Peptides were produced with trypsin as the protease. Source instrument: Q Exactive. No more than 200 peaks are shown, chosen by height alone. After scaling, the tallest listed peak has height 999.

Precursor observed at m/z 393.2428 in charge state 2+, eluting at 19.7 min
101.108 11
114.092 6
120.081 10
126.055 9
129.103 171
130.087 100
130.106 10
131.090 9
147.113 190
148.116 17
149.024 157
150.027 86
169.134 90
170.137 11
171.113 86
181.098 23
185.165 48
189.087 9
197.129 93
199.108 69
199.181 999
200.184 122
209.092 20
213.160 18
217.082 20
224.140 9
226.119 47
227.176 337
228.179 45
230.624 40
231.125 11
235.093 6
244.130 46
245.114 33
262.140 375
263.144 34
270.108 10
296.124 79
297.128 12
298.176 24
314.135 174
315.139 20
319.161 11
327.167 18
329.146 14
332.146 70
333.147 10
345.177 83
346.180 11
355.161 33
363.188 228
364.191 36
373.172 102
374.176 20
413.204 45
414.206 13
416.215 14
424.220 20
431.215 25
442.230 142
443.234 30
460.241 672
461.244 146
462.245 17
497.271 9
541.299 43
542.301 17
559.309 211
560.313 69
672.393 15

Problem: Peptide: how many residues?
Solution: 7 residues in total.

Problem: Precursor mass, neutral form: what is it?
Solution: With 1.00728 as the proton mass, (m/z − 1.00728) × 2 = 784.471 Da.

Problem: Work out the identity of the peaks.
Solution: Imm-K = 101.108, y1-H2O = 129.103, y1-NH3 = 130.087, y1-H2O isotope = 130.106, y1-NH3 isotope = 131.090, y1 = 147.113, y1 isotope = 148.116, internal VP-CO = 169.134, internal VP-CO isotope = 170.137, internal PT-CO = 171.113, internal PT-H2O = 181.098, internal IV-CO = 185.165, internal TD-CO = 189.087, internal VP = 197.129, internal PT = 199.108, a2 = 199.181, a2 isotope = 200.184, internal IV = 213.160, internal TD = 217.082, b2 = 227.176, b2 isotope = 228.179, y4++ = 230.624, y4++ isotope = 231.125, y2-H2O = 244.130, y2-NH3 = 245.114, y2 = 262.140, y2 isotope = 263.144, internal PTD-H2O = 296.124, internal PTD-H2O isotope = 297.128, internal VPT = 298.176, internal PTD = 314.135, internal PTD isotope = 315.139, y3-H2O = 345.177, y3-H2O isotope = 346.180, y3 = 363.188, y3 isotope = 364.191, internal VPTD = 413.204, internal VPTD isotope = 414.206, y4-H2O = 442.230, y4-H2O isotope = 443.234, y4 = 460.241, y4 isotope = 461.244, y4 2nd isotope = 462.245, y5-H2O = 541.299, y5-H2O isotope = 542.301, y5 = 559.309, y5 isotope = 560.313, y6 = 672.393

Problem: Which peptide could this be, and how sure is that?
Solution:
#1 LIVPTDK | almost certain, 99%

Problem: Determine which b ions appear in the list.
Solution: b2.